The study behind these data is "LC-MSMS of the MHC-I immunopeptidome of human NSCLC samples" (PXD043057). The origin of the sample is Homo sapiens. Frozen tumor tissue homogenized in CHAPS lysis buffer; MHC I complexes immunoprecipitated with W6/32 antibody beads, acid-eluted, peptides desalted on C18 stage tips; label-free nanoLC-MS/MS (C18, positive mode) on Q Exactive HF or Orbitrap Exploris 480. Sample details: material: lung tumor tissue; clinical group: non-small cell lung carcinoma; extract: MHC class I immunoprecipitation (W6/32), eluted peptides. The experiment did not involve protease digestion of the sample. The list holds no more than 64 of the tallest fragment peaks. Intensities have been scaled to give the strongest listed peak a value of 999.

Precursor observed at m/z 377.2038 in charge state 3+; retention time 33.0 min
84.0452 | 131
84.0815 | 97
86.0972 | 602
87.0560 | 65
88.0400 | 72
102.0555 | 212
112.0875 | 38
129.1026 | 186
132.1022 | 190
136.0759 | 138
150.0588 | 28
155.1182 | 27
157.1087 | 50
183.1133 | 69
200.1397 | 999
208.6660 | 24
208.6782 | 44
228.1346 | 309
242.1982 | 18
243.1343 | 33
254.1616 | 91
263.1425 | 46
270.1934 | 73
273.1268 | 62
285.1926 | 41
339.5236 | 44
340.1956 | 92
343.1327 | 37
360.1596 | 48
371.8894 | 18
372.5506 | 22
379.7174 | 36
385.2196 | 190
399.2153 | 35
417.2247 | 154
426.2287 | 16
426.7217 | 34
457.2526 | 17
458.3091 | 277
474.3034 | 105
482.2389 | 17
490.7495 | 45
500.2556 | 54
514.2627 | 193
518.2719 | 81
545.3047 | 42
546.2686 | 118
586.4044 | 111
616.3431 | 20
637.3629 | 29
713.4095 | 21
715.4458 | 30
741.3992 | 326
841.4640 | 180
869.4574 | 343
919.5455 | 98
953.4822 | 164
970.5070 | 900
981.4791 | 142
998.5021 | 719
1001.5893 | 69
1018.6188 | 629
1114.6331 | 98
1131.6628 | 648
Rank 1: RIDEARQEL
Posterior probability: 0.99
Modifications: none
Chemical formula: C46H80N16O17
Calculated monoisotopic mass: 1128.5887 Da
Matched intensity: 46%
Protein match: ADP-ribosylation factor 6 (ARF6, P62330)
Measured neutral mass: 1128.590 Da
Annotated peaks: Imm-E-H2O = 84.0452; Imm-L/I = 86.0972; Imm-D = 88.0400; Imm-E = 102.0555; Imm-R-NH3 = 112.0875; y1 = 132.1022; a2 = 242.1982; y2-H2O = 243.1343; b2 = 270.1934; b3 = 385.2196; b7-H2O^2 = 426.2287; b7-NH3^2 = 426.7217; b8-H2O^2 = 490.7495; b4 = 514.2627; y4 = 545.3047; y5 = 616.3431; a6 = 713.4095; b6 = 741.3992; a7 = 841.4640; b7 = 869.4574; a8 = 970.5070; b8-NH3 = 981.4791; b8 = 998.5021